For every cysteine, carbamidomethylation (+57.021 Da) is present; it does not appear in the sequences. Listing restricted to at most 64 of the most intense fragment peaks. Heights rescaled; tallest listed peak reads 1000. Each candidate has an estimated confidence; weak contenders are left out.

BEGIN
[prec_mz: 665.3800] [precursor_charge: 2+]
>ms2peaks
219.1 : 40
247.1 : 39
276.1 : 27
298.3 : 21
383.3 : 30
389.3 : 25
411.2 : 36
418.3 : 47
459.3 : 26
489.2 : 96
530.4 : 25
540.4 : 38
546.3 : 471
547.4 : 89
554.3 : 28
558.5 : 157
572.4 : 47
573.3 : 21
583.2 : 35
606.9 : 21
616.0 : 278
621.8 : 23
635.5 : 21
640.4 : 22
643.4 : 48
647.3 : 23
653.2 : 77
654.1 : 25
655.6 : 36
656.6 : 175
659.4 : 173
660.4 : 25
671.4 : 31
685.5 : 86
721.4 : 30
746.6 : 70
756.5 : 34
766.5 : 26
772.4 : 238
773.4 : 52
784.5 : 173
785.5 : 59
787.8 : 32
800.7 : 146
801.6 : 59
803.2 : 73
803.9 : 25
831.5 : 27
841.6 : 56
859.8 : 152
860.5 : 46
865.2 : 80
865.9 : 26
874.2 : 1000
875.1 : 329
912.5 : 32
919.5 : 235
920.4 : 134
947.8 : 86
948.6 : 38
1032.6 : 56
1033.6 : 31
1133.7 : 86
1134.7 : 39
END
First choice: VPTLFLLGAQDR (prob. 0.99)
Mods: none; Error: +0.2 ppm; Share of listed intensity explained: 51%; Cleavages seen: 9 of 11; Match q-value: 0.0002; Protein's organism: Ceratopteris richardii; Residues the ladder does not order: Q10-R12
Peak assignments: 418.3 -> y3, 489.2 -> y4, 546.3 -> y5, 659.4 -> y6, 772.4 -> y7, 919.5 -> y8, 1032.6 -> y9, 1133.7 -> y10, 616.0 -> y11++, 298.3 -> b3, 411.2 -> b4, 671.4 -> b6, 784.5 -> b7, 841.6 -> b8, 912.5 -> b9, 540.4 -> b5-H2O, 766.5 -> b7-H2O, 383.3 -> a4, 530.4 -> a5, 643.4 -> a6, 756.5 -> a7, 558.5 -> b5 or y10-H2O++, 656.6 -> p-H2O++, 547.4 -> y5 isotope, 660.4 -> y6 isotope, 773.4 -> y7 isotope, 785.5 -> b7 isotope, 920.4 -> y8 isotope, 1033.6 -> y9 isotope, 1134.7 -> y10 isotope

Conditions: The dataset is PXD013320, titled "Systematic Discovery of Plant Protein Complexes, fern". Sample organism: Ceratopteris richardii. Sample details: run type: fraction series; material: frond extract; extract: native extract, size exclusion chromatography. Protease used: trypsin. Run on Orbitrap Fusion. MS2 resolution: low (0.5 m/z tolerance).